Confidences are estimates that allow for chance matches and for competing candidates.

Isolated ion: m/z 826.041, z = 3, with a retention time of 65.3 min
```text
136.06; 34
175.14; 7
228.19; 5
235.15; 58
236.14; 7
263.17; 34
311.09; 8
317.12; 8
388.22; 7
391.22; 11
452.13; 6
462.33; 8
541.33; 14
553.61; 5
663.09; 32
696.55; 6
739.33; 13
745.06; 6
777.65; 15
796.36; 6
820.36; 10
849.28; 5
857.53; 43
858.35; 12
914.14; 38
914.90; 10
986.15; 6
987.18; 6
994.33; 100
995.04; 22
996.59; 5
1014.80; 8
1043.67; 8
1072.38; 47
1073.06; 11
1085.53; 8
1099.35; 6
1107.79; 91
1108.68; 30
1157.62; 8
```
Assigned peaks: 175.14 y1 | 777.65 y12(2+) | 857.53 y13(2+) | 914.14 y14(2+) | 994.33 y15(2+) | 1043.67 y16(2+) | 1072.38 y17(2+) | 1107.79 y18(2+) | 263.17 b2 | 391.22 b4 | 235.15 a2 | 663.09 y10(2+) or y15(3+) | 820.36 parent-H2O(3+) | 136.06 Imm-Y
Peptide matches:
1. YVAGVC[Carbamidomethyl]IC[Carbamidomethyl]NDLSEREFQMER, probability 0.99
Mods: carbamidomethylation on C6 and carbamidomethylation on C8; Theoretical neutral mass: 2475.0981 Da; Neutral mass: 2475.101 Da

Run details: In terms of species, the sample is from Methylorubrum extorquens PA1. The sample: strain: PA1; material: bacterial cells; setting: in planta (Arabidopsis thaliana phyllosphere). Digestion enzyme: trypsin. Instrument = Orbitrap Fusion; fragmentation = HCD. Low-resolution MS/MS; allow 0.5 m/z on fragment masses.